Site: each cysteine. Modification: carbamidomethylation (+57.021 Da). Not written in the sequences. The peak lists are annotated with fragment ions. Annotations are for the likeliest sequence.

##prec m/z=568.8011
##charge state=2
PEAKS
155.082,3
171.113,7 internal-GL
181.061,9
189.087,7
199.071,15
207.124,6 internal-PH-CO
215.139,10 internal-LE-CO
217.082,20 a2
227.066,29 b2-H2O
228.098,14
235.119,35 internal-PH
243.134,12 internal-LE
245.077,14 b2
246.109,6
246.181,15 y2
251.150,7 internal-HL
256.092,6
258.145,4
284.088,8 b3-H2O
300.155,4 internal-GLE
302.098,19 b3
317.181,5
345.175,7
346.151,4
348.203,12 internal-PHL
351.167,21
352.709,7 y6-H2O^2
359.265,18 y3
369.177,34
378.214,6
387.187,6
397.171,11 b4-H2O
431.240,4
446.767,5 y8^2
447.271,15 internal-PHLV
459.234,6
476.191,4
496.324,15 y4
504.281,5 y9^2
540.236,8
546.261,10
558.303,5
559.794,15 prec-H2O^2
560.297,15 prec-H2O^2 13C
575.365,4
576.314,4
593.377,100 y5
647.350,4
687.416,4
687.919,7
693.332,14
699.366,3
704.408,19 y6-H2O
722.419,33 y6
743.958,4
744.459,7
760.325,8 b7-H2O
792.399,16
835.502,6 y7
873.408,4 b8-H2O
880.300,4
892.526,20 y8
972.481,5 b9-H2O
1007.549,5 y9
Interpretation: EN[+0.9840]GLEPHLVK - confident
PTMs: deamidation on N2 | Formula: C50H81N13O17 | Precursor error: +0.3 ppm | Intensity explained: 66% | Bond coverage: 8 of 9 | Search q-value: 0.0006 | Source protein: Serine-protein kinase ATM (ATM, Q13315) | Location: 1182-1191 | Taxon: Homo sapiens | Neutral mass: 1135.588 Da

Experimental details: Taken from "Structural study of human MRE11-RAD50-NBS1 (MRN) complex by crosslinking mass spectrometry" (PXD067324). Taxon: Homo sapiens. The sample: material: purified recombinant MRN complex with ATM and DNA; strain: Expi293F (expression host); treatment: BS3 crosslinking with 80 bp dsDNA, ATP and ATM; extract: in-gel trypsin digest. The sample was digested using trypsin. These spectra were measured on Orbitrap Exploris 480. Multiply charged fragments may be listed at their singly charged m/z, since the data were charge-deconvoluted.